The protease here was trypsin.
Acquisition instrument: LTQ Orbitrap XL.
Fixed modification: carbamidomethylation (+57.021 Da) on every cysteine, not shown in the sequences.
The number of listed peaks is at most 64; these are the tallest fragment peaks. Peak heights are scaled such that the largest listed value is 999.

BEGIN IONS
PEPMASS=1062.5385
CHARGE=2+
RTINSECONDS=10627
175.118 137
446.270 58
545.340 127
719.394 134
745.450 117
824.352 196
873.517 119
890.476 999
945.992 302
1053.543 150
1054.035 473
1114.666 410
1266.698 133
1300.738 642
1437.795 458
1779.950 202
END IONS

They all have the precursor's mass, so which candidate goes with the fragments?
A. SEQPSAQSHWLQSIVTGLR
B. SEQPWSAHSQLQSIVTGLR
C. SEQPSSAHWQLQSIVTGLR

The peptide is SEQPSSAHWQLQSIVTGLR (C). b and y ions that find a matching peak: 7 for A, 8 for B and 12 for C.

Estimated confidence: 90%
Assigned peaks:
m/z 890.476: y(16) 2+
m/z 1300.738: y(11)
m/z 1054.035: p-NH3 2+
m/z 1437.795: y(12)
m/z 1114.666: y(10)
m/z 945.992: y(17)-NH3 2+
m/z 1779.950: y(16)
m/z 824.352: b(8)
m/z 1053.543: p-H2O 2+
m/z 175.118: y(1)
m/z 719.394: y(12) 2+
m/z 545.340: y(5)
m/z 873.517: y(8)
m/z 745.450: y(7)
m/z 446.270: y(4)